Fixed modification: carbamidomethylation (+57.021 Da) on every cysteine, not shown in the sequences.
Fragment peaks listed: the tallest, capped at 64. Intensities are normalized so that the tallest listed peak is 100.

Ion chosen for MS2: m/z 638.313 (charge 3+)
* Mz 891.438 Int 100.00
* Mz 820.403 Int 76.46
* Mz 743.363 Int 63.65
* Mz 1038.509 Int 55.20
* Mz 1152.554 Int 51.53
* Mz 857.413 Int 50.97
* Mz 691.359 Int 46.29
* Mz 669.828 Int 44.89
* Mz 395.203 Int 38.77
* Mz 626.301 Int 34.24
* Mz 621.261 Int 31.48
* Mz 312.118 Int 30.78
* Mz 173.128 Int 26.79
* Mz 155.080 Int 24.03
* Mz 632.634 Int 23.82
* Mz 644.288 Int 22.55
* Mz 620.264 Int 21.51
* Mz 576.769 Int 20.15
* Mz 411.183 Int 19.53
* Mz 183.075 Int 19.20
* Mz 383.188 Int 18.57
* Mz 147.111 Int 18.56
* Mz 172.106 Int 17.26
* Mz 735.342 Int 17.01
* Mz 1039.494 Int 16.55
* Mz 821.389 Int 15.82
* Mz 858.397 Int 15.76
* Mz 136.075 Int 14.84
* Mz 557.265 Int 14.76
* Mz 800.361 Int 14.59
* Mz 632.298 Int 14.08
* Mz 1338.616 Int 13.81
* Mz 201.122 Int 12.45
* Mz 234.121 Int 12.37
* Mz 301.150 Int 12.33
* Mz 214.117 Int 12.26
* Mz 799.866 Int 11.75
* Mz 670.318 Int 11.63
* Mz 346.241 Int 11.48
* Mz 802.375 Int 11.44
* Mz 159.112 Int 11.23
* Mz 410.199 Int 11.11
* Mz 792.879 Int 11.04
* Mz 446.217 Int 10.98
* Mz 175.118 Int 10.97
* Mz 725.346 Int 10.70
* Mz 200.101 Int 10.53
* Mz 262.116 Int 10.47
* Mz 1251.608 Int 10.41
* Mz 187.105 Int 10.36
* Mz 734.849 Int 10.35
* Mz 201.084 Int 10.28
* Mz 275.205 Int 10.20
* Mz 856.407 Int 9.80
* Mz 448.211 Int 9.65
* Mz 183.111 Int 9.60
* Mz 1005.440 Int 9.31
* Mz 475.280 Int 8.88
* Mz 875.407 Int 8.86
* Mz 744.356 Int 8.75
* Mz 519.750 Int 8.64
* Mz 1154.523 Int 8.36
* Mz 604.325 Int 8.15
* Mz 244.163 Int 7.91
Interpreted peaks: 147.111 -> y1+ +K; 275.205 -> y2+ +K; 346.241 -> y3+ +A; 475.280 -> y4+ +E; 604.325 -> y5+ +E; 691.359 -> y6+ +S; 820.403 -> y7+ +E; 891.438 -> y8+ +A; 446.217 -> y8++; 1038.509 -> y9+ +F; 519.750 -> y9++; 1152.554 -> y10+ +N; 576.769 -> y10++; 1251.608 -> y11+ +V; 626.301 -> y11++; 1338.616 -> y12+ +S; 669.828 -> y12++; 743.363 -> y13++ +F; 792.879 -> y14++ +V; 857.413 -> y15++ +E; 200.101 -> b2+ +QA; 802.375 -> y7-H2O+; 734.849 -> y13-NH3++; 183.075 -> b2-NH3+; 312.118 -> b3-NH3+; 410.199 -> b4-H2O+; 411.183 -> b4-NH3+; 557.265 -> b5-H2O+; 644.288 -> b6-H2O+; 744.356 -> b7-NH3+; 858.397 -> b8-NH3+; 1005.440 -> b9-NH3+; 875.407 -> b16-NH3++; 172.106 -> a2+; 301.150 -> a3+; 632.298 -> p-H2O+++; 632.634 -> p-NH3+++; 159.112 -> int(SV-CO); 187.105 -> int(SV); 201.084 -> int(AE); 214.117 -> int(VN); 234.121 -> int(NF-CO); 262.116 -> int(NF)
Leading candidate: QAEVFSVNFAESEEAKK
Reliability: 99%
Next best: none close
Formula: C84H129N21O30; Monoisotopic mass: 1911.9214 Da; Backbone bonds with an ion: 15 of 16; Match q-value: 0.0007; Precursor neutral mass: 1911.917 Da

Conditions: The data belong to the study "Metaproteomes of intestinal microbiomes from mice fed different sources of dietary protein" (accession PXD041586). Recorded for this sample: strain: C57BL/6J; material: feces; treatment: 20% casein protein diet. Proteolysis was carried out with trypsin. Setup: Q Exactive HF, HCD.